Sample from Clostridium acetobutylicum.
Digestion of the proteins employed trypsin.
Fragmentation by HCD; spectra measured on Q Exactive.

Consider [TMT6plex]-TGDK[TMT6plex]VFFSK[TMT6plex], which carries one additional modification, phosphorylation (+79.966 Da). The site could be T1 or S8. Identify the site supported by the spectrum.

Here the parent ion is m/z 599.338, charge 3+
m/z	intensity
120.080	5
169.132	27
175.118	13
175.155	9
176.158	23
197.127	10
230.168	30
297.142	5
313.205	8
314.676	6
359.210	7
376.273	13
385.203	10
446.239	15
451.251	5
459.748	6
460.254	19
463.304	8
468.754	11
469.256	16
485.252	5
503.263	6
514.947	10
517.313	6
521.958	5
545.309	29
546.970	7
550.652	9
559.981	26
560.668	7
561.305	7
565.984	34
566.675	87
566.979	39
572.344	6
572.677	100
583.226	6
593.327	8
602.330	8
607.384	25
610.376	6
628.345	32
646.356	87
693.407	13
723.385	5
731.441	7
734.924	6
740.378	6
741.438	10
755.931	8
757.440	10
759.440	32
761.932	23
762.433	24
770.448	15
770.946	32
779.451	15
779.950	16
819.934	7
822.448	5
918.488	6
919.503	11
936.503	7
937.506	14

Judged by y6++ at 607.384, y8++ at 693.407 and y4 at 757.440, the fit is to T1 and not to S8. T1 is the modified position, so the peptide reads [TMT6plex]-T[Phospho]GDK[TMT6plex]VFFSK[TMT6plex].

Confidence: 0.99
Identified fragments:
- 120.080: imm F
- 230.168: whole tag
- 376.273: y1
- 463.304: y2
- 485.252: b3-H3PO4
- 566.675: p-H3PO4+++
- 583.226: b3
- 593.327: p-H2O+++
- 607.384: y6++
- 610.376: y3
- 693.407: y8++
- 757.440: y4